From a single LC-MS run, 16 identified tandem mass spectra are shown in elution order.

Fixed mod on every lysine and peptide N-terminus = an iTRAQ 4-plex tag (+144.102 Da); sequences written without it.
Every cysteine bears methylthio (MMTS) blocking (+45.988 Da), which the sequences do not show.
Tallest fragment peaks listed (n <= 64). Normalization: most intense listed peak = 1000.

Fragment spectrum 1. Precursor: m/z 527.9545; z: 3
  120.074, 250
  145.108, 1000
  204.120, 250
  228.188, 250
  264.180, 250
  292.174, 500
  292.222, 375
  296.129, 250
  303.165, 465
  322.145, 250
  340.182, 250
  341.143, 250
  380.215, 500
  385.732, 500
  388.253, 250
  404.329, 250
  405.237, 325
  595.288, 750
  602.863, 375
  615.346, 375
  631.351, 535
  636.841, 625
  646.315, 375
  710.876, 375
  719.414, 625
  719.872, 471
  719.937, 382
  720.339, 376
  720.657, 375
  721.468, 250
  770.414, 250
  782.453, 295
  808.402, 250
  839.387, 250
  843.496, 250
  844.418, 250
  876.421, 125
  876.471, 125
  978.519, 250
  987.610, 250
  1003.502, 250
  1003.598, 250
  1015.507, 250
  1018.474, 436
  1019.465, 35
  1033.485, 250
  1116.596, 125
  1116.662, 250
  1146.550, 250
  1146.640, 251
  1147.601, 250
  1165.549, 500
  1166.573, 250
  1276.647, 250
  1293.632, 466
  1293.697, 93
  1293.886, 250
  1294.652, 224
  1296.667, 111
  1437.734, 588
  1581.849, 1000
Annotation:
631.35 y4
1116.60 y8
292.17 b1 +F
646.32 b10(2+)
770.41 y5-17
264.18 a1
145.11 cleaved tag
Suggested sequence: FSSELSRPENK - 98%
Precursor error: +0.9 ppm | Bonds covered: 4 of 10 | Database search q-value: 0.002 | Species: Corchorus olitorius | Residues whose order the peaks leave open: E4-R7, P8-N10

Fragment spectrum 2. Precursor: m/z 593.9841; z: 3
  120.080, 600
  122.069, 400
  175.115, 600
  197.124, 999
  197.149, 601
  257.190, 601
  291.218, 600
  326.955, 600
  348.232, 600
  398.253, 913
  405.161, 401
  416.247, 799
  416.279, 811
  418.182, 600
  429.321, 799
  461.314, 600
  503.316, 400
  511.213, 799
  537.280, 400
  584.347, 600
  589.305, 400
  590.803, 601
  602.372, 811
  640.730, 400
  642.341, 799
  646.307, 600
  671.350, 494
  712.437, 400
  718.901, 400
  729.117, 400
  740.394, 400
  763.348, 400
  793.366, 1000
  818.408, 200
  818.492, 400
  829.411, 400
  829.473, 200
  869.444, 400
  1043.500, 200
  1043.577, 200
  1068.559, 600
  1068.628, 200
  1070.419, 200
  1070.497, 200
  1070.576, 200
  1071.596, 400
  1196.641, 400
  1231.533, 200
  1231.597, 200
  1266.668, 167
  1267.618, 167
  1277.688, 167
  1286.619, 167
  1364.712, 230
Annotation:
175.12 y1 +R
740.39 y6
869.44 y7 +E
1068.56 y9 +AQ
1267.62 y11 +AQ
1364.71 y12 +P
584.35 b5
398.25 b3-18
Suggested sequence: VATPAQAQEVHSELR - 90%
Precursor error: -5.2 ppm | Bonds covered: 7 of 14 | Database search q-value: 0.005 | Species: Corchorus olitorius | Residues whose order the peaks leave open: V1-T3, A7-Q8, V10-L14

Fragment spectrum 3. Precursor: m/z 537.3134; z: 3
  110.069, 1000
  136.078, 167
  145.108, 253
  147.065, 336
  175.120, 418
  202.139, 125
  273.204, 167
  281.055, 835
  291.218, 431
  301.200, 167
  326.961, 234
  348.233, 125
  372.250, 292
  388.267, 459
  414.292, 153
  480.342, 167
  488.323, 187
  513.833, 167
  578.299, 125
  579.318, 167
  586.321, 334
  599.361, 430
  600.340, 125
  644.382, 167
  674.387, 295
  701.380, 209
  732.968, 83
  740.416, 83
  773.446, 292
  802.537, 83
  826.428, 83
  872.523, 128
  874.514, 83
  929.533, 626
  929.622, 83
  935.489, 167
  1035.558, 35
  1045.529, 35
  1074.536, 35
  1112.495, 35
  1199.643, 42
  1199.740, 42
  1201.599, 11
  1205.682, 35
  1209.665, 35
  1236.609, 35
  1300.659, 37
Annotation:
291.22 y1 +K
388.27 y2 +P
674.39 y5 +QGT
874.51 y7 +VT
599.36 b4
273.20 y1-18
110.07 imm H
145.11 cleaved tag
Suggested sequence: NLINHVTQGTPK - 90%
Precursor error: -0.5 ppm | Bonds covered: 5 of 11 | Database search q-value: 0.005 | Species: Corchorus olitorius | Residues whose order the peaks leave open: N1-N4, V6-T7, Q8-T10

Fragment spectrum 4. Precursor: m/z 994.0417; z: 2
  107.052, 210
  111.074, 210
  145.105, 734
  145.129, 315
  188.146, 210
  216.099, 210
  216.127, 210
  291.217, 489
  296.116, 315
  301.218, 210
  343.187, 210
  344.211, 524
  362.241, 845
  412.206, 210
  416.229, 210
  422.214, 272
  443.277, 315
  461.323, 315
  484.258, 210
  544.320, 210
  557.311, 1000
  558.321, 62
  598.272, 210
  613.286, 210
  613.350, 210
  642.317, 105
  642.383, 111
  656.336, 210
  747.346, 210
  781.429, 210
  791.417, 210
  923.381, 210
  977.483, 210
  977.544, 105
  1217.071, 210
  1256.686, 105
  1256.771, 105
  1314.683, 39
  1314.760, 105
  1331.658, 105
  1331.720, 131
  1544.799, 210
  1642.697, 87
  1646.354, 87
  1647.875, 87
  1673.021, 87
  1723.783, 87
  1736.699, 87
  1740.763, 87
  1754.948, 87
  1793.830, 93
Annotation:
291.22 y1 +K
461.32 y3 +VA
1331.72 y11
1544.80 y13 +NV
344.21 b2 +AQ
443.28 b3 +V
557.31 b4 +N
1256.69 y10-18
1314.68 y11-17
1754.95 y15-17
484.26 PVTW internal
Suggested sequence: AQVNVGPVTWDNTVAK - 90%
Precursor error: -4.5 ppm | Bonds covered: 6 of 15 | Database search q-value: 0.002 | Species: Corchorus olitorius | Residues whose order the peaks leave open: A1-Q2, G6-T13, V14-A15

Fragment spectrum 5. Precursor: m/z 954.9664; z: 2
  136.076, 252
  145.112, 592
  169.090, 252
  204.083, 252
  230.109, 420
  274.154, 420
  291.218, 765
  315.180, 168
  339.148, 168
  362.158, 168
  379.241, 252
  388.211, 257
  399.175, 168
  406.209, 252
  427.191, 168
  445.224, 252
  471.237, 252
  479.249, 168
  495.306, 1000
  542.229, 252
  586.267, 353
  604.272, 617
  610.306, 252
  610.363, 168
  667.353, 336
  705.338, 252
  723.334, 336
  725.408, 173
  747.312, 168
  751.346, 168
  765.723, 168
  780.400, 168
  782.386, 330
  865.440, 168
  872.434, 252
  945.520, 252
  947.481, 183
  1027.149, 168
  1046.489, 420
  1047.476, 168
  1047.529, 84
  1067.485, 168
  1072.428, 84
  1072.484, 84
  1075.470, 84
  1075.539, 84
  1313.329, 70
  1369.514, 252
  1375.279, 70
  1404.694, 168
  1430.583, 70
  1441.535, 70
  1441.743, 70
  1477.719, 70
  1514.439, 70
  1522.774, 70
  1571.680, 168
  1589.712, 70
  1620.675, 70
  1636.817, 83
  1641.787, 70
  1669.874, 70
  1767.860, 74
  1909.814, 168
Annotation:
291.22 y1 +K
495.31 y3 +GF
667.35 y5 +GD
274.15 b1 +E
604.27 b4 +NTD
751.35 b5 +F
471.24 b3-18
586.27 b4-18
947.48 b7-18
136.08 imm Y
145.11 cleaved tag
Suggested sequence: ENTDFLTYNGDGFK - 90%
Precursor error: +2.0 ppm | Bonds covered: 6 of 13 | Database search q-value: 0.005 | Species: Corchorus olitorius | Residues whose order the peaks leave open: N2-D4, L6-N9, G10-D11, G12-F13

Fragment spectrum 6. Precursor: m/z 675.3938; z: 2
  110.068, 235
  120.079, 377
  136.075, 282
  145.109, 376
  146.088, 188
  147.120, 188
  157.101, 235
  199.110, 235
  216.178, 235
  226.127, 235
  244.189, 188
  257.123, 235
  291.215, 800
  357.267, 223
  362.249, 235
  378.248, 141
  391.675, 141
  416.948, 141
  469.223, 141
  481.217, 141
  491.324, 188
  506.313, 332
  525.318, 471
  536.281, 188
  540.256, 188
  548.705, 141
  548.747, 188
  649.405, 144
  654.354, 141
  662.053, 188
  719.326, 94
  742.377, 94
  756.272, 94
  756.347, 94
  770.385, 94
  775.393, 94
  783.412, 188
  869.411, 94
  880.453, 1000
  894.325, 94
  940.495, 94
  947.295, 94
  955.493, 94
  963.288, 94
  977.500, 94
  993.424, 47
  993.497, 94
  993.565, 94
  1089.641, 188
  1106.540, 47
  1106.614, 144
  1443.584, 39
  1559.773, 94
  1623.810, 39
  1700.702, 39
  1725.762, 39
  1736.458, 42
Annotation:
291.22 y1 +K
378.25 y2 +S
525.32 y3 +F
654.35 y4 +E
783.41 y5 +E
880.45 y6 +P
1106.61 y8 +LL
357.27 b2 +VL
120.08 imm F
145.11 cleaved tag
Suggested sequence: VLLPEEFSK - 99%
Precursor error: -8.5 ppm | Bonds covered: 8 of 8 | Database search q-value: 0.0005 | Species: Corchorus olitorius | Residues whose order the peaks leave open: none

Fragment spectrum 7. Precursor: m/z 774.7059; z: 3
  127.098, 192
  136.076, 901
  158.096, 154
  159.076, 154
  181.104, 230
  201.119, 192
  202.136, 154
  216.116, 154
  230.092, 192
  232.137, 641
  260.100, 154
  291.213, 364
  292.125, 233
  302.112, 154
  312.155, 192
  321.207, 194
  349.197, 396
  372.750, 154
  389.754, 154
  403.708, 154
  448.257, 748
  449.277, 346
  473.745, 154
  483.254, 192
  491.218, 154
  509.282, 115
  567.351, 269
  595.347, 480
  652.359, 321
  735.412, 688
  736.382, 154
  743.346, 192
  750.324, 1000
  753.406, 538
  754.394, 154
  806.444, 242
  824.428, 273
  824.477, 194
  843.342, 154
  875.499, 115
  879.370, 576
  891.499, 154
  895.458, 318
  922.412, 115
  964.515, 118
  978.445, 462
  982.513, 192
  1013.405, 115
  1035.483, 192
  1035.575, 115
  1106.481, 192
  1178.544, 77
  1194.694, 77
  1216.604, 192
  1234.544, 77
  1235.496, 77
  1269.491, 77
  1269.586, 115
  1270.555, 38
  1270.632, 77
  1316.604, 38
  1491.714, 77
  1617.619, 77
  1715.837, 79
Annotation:
232.14 y2 +GR
491.22 y5 +SGD
750.32 y8 +GMA
879.37 y9 +E
978.45 y10 +V
1106.48 y11 +Q
349.20 b2 +GF
595.35 b4 +VF
652.36 b5 +G
753.41 b6 +T
824.43 b7 +A
982.51 b9 +AS
1216.60 b11 +AY
806.44 b7-18
964.52 b9-18
321.21 a2
159.08 GT internal
136.08 imm Y
Suggested sequence: GFVFGTAASAYQVEGMASGDGR - 99%
Precursor error: +3.9 ppm | Bonds covered: 12 of 21 | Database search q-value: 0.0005 | Species: Corchorus olitorius | Residues whose order the peaks leave open: G1-F2, V3-F4, A8-S9, A10-Y11, G15-A17, S18-D20, G21-R22

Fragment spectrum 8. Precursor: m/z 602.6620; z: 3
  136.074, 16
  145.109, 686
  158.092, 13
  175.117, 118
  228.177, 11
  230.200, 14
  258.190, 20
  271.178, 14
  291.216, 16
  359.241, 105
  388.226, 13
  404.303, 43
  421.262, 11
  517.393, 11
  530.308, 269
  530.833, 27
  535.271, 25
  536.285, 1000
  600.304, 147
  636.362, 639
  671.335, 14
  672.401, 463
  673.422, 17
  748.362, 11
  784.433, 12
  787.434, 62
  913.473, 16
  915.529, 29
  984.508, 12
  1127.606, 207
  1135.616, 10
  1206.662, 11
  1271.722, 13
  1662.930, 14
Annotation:
291.22 y1 +K
404.30 y2 +I
517.39 y3 +L
1271.72 y10
636.36 y10(2+)
535.27 b4
145.11 cleaved tag
Suggested sequence: DFGAPQEVAETLIK - 90%
Precursor error: -9.6 ppm | Bonds covered: 4 of 13 | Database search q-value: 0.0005 | Species: Corchorus olitorius | Residues whose order the peaks leave open: D1-A4, P5-T11

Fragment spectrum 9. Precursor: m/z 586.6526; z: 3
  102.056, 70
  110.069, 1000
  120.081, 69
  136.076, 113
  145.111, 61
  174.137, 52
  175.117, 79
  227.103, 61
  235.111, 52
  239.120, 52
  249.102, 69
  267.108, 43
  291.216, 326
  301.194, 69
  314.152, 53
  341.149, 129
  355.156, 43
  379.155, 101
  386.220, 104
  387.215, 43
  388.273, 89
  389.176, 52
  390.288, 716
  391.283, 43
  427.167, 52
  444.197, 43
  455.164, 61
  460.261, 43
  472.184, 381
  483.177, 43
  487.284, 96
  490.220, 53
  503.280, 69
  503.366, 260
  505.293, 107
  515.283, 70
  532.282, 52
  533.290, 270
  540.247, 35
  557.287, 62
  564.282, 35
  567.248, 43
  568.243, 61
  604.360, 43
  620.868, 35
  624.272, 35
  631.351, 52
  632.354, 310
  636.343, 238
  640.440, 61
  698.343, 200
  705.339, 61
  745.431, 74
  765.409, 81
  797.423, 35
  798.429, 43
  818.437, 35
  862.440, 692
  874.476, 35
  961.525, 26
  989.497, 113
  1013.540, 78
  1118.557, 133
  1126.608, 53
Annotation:
291.22 y1 +K
390.29 y2 +V
503.37 y3 +L
1013.54 y7
1126.61 y8 +I
386.22 b3 +GPS
533.29 b4 +F
632.35 b5 +V
745.43 b6 +I
874.48 b7 +E
989.50 b8 +D
1118.56 b9 +E
515.28 b4-18
174.14 a1
505.29 a4
604.36 a5
267.11 EH internal
102.06 imm E
110.07 imm H
120.08 imm F
145.11 cleaved tag
Suggested sequence: GPSFVIEDEHLVK - 90%
Precursor error: -13.8 ppm | Bonds covered: 10 of 12 | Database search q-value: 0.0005 | Species: Corchorus olitorius | Residues whose order the peaks leave open: G1-S3

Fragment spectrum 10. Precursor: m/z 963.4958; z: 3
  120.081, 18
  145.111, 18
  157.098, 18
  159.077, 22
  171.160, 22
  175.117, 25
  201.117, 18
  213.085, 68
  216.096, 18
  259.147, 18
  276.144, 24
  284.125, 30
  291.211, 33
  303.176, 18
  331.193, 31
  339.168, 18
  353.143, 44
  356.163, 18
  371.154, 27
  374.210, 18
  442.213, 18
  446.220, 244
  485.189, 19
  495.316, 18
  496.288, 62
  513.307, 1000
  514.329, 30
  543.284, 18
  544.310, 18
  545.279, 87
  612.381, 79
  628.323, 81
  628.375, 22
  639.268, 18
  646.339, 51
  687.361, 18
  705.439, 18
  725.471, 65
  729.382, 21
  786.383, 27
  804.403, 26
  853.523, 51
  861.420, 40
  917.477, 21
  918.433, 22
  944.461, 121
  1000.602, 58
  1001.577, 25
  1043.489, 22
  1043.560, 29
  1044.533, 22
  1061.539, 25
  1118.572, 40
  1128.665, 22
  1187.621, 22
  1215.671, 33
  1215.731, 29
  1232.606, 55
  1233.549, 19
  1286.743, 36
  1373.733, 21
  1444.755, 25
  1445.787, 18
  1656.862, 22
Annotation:
175.12 y1 +R
303.18 y3 +GA
513.31 y5 +PL
612.38 y6 +V
725.47 y7 +I
853.52 y8 +Q
1000.60 y9 +F
1128.67 y10 +Q
1215.67 y11 +S
1286.74 y12 +A
1373.73 y13 +S
1656.86 y16 +PDA
331.19 b1 +W
446.22 b2 +D
545.28 b3 +V
646.34 b4 +T
804.40 b6 +TG
861.42 b7 +G
1061.54 b9 +TV
1118.57 b10 +G
1232.61 b11 +N
496.29 y5-17
628.32 b4-18
729.38 b5-18
786.38 b6-18
944.46 b8-18
157.10 VG internal
159.08 TG internal
213.09 PD internal
216.10 SQ internal
284.13 PDA internal
371.15 PDAS internal
120.08 imm F
145.11 cleaved tag
Suggested sequence: WDVTTGGTVGNPDASASQFQIVPLGAR - 99%
Precursor error: +2.4 ppm | Bonds covered: 20 of 26 | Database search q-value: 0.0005 | Species: Corchorus olitorius | Residues whose order the peaks leave open: T5-G6, T8-V9, P12-A14, P23-L24, G25-A26

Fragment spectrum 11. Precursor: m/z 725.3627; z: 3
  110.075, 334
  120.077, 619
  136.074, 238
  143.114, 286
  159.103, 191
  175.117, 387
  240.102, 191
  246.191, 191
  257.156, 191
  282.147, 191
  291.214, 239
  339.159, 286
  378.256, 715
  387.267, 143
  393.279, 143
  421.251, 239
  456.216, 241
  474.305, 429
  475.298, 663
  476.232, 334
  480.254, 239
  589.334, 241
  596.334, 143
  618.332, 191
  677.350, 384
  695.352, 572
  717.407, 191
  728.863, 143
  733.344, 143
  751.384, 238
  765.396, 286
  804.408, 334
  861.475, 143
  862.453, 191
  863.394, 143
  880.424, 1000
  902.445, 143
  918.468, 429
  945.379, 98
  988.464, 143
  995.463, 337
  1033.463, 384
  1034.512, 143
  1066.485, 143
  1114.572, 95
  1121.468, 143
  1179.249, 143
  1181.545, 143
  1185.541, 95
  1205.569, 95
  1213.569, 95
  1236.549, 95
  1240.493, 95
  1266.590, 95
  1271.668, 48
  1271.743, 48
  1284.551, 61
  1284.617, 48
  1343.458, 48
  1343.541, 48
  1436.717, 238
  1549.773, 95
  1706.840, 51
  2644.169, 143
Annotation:
175.12 y1 +R
618.33 y6
765.40 y7 +F
880.42 y8 +D
480.25 b3 +TYA
257.16 y2-17
863.39 y8-17
1266.59 y12-17
120.08 imm F
136.07 imm Y
Suggested sequence: TYATNPVAFANDFAAAMVR - 90%
Precursor error: -3.9 ppm | Bonds covered: 5 of 18 | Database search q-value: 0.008 | Species: Corchorus olitorius | Residues whose order the peaks leave open: T1-A3, T4-N11, A14-V18

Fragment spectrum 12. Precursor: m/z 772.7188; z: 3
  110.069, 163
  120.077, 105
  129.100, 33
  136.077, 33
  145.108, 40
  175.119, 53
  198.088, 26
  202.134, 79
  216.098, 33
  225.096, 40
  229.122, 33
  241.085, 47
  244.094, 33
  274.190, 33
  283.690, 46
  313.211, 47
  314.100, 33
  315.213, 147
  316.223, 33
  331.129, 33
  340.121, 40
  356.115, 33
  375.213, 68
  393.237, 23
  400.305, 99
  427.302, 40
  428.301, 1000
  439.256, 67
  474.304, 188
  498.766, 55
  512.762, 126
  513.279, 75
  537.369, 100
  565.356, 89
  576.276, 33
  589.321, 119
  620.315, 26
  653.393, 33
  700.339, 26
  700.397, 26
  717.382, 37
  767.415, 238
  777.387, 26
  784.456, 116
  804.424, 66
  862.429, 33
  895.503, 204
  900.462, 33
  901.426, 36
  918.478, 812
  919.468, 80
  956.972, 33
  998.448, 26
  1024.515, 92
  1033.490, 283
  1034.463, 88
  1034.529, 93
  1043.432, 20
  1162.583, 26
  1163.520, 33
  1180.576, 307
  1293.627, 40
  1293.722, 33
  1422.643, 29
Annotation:
175.12 y1 +R
274.19 y2 +V
474.30 y4 +SL
589.32 y5 +D
717.38 y6 +Q
804.42 y7 +S
918.48 y9 +GG
202.13 b1 +G
315.21 b2 +L
428.30 b3 +L
565.36 b4 +H
767.42 b6 +SD
1024.52 b8 +QE
512.76 b8(2+)
900.46 y9-18
901.43 y9-17
375.21 b6-18(2+)
400.31 a3
198.09 SQ-18 internal
216.10 SQ internal
225.10 HS internal
244.09 DQ internal
110.07 imm H
145.11 cleaved tag
Suggested sequence: GLLHSDQELFNGGSQDSLVR - 90%
Precursor error: -12.2 ppm | Bonds covered: 13 of 19 | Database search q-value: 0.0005 | Residues whose order the peaks leave open: S5-D6, Q7-E8, L9-N11, S17-L18

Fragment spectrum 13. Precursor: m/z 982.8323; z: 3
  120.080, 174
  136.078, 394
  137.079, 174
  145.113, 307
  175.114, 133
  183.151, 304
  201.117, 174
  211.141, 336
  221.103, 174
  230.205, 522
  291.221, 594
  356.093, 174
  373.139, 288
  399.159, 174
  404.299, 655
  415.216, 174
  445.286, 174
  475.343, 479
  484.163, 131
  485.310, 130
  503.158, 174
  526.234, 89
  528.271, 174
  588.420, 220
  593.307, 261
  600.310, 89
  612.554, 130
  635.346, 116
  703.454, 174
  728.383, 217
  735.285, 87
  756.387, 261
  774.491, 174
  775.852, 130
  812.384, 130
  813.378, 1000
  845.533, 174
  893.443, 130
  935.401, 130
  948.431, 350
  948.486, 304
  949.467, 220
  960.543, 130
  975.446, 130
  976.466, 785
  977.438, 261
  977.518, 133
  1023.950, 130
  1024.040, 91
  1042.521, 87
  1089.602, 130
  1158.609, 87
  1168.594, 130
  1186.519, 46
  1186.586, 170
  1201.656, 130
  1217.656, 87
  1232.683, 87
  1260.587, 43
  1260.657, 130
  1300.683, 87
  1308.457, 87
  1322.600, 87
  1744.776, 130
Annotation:
291.22 y1 +K
404.30 y2 +L
475.34 y3 +A
588.42 y4 +L
703.45 y5 +D
774.49 y6 +A
845.53 y7 +A
960.54 y8 +D
1089.60 y9 +E
1217.66 y10 +Q
593.31 b4
756.39 b5 +Y
813.38 b6 +G
976.47 b7 +Y
1186.59 b9 +PL
977.52 y17-17(2+)
1168.59 b9-18
373.14 QED internal
136.08 imm Y
Suggested sequence: IYDGYGYPLLTAEEQEDAADLALK - 99%
Precursor error: -1.3 ppm | Bonds covered: 15 of 23 | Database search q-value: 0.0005 | Species: Corchorus olitorius | Residues whose order the peaks leave open: I1-G4, P8-L9, L10-E14

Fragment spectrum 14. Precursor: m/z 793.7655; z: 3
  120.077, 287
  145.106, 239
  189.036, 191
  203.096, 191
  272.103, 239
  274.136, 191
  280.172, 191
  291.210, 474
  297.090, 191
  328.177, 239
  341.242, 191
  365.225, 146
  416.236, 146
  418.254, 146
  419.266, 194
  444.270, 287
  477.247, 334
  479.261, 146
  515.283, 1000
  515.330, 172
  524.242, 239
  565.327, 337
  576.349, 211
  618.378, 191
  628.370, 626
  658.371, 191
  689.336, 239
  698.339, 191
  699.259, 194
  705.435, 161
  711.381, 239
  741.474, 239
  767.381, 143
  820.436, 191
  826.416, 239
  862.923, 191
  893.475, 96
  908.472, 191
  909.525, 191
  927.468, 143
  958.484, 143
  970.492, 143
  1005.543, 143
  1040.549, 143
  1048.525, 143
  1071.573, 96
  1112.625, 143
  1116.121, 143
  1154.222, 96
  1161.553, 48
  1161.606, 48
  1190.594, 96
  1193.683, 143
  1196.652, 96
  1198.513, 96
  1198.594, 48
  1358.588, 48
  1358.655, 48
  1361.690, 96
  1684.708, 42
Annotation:
291.21 y1 +K
419.27 y2 +Q
711.38 y4 +YE
826.42 y5 +D
927.47 y6 +T
1040.55 y7 +L
628.37 b5
741.47 b6 +I
Suggested sequence: GIEALIPSDLEGLTDYEQK - 90%
Precursor error: +12.0 ppm | Bonds covered: 8 of 18 | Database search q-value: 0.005 | Species: Corchorus olitorius | Residues whose order the peaks leave open: G1-L5, P7-G12, Y16-E17

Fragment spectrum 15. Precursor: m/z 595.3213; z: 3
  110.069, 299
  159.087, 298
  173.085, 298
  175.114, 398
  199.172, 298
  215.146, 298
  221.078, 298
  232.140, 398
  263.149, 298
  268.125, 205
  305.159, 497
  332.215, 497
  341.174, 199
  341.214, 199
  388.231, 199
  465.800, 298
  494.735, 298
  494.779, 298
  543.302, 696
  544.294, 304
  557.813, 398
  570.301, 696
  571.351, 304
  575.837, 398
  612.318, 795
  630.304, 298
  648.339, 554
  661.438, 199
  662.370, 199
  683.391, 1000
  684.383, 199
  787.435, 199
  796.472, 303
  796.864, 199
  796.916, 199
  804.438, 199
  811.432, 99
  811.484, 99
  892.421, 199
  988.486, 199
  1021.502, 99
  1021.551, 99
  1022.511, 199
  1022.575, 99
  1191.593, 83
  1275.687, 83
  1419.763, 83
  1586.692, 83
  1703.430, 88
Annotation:
570.30 y4
683.39 y5 +L
796.47 y6 +L
612.32 y10(2+)
232.14 b1 +S
648.34 b5
988.49 b8 +PNE
305.16 y2-17
1021.55 y8-18
1022.51 y8-17
Suggested sequence: SVETSPNELLTFFR - 90%
Precursor error: +8.2 ppm | Bonds covered: 6 of 13 | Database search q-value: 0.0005 | Species: Corchorus olitorius | Residues whose order the peaks leave open: V2-T4, P6-E8, T11-R14

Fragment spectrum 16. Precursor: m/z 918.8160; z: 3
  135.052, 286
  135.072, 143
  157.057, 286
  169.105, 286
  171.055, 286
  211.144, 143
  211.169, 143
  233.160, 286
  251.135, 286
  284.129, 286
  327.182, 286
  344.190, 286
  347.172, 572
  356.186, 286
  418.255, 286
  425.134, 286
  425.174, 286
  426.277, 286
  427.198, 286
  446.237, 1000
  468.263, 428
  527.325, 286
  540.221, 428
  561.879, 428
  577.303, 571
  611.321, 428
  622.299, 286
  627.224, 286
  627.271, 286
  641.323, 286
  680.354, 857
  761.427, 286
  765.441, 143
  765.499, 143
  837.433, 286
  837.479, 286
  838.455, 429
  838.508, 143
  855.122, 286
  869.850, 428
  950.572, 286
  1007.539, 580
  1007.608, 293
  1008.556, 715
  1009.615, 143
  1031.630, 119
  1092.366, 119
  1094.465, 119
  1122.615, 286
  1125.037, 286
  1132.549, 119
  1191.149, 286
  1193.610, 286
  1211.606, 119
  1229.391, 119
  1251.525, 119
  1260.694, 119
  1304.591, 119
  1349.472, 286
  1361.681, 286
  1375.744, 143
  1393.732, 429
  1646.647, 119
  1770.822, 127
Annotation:
577.30 y5
837.48 y7 +LF
950.57 y8 +I
1122.62 y10 +DG
1193.61 y11 +A
1393.73 y13 +AE
347.17 b2 +SD
446.24 b3 +V
680.35 b5 +PH
356.19 y3-17
1007.54 b18-17(2+)
Suggested sequence: SDVPHITPQELAEADGILFGFPTR - 90%
Precursor error: +4.2 ppm | Bonds covered: 9 of 23 | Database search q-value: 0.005 | Species: Corchorus olitorius | Residues whose order the peaks leave open: S1-D2, P4-H5, I6-L11, A12-E13, D15-G16, L18-F19, G20-R24

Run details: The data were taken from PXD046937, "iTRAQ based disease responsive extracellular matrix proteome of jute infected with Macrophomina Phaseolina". Species sampled: Corchorus olitorius. Sample details: run type: fraction series; material: seedling extracellular matrix; extract: CaCl2-extracted cell wall proteins; itraq mix: uninfected control (114), Macrophomina phaseolina infected 24 h (115), 48 h (116), 96 h (117); fraction: SCX fraction 3. Digestion protease: trypsin. Measured on TripleTOF 6600.